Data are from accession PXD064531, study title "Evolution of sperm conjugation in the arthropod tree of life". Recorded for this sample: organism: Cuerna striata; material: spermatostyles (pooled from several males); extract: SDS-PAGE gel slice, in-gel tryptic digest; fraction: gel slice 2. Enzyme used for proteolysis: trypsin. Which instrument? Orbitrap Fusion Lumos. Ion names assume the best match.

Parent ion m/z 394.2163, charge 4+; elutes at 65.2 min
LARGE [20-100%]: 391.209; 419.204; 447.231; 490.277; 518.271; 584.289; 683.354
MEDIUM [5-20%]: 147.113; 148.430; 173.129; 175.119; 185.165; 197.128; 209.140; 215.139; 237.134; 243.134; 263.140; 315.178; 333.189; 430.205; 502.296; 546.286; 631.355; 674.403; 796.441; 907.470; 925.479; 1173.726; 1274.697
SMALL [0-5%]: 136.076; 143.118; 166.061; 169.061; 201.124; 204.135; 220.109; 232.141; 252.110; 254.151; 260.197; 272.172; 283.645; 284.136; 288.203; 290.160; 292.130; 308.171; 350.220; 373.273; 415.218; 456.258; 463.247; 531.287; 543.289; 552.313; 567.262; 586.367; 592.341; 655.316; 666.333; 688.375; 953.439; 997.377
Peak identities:
m/z 175.119: y1
m/z 232.141: y2
m/z 333.189: y3
m/z 447.231: y4
m/z 584.289: y5
m/z 683.354: y6
m/z 796.441: y7
m/z 925.479: y8
m/z 463.247: y8(2+)
m/z 1274.697: y11
m/z 315.178: y3-H2O
m/z 430.205: y4-NH3
m/z 567.262: y5-NH3
m/z 283.645: y5-H2O(2+)
m/z 284.136: y5-NH3(2+)
m/z 666.333: y6-NH3
m/z 907.470: y8-H2O
m/z 169.061: b2-H2O
m/z 419.204: b4-H2O
m/z 518.271: b5-H2O
m/z 631.355: b6-H2O
m/z 209.140: HV-CO internal
m/z 215.139: LE-CO internal
m/z 237.134: HV internal
m/z 243.134: LE internal
m/z 252.110: HN internal
m/z 308.171: GIH internal
m/z 350.220: IHV internal
Proposed peptide: EGIHVLEIVHNTGR
Conf.: 99%
Chemical formula: C68H112N22O21
Precursor error: -0.7 ppm
Cleavages seen: 9 of 13
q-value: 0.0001
Observed mass: 1572.836 Da